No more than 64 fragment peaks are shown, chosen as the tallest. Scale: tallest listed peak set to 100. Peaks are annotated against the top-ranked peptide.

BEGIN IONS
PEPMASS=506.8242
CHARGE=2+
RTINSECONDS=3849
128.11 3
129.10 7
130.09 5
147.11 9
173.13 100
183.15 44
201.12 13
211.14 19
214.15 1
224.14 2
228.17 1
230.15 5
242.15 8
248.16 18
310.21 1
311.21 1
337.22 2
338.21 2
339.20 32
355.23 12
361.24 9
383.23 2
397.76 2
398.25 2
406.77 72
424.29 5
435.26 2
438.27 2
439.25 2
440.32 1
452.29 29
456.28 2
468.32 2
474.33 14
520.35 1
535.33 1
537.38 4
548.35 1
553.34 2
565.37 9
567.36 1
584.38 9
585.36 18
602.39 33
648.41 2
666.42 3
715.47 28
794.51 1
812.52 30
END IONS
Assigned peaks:
mz,ion
129.10,y1-H2O
130.09,y1-NH3
147.11,y1
173.13,a2
183.15,int. LP-CO
201.12,b2
211.14,int. LP
214.15,int. LQ-CO
230.15,y2-H2O
242.15,int. LQ
248.16,y2
339.20,int. PLQ
355.23,int. LQL
361.24,y3
397.76,y7-H2O++
398.25,y7-NH3++
406.77,y7++
452.29,int. LPLQ
468.32,int. LQLI
474.33,y4
565.37,int. PLQLI
584.38,y5-H2O
585.36,y5-NH3
602.39,y5
666.42,int. PLQLIT
715.47,y6
794.51,y7-H2O
812.52,y7
What it could be:
1) SLPLQLITK	0.99
Mods: none | Formula: C47H85N11O13 | Mass error: +1.0 ppm | Explained intensity: 93% | Source protein: E3 ubiquitin-protein ligase ZSWIM2 (ZSWIM2, Q8NEG5) | Location: 325-333 | Protein's organism: Homo sapiens | Stretches of unproven order: S1-L2

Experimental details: Species: Homo sapiens. The peptides result from digestion with trypsin. Fragmented using HCD.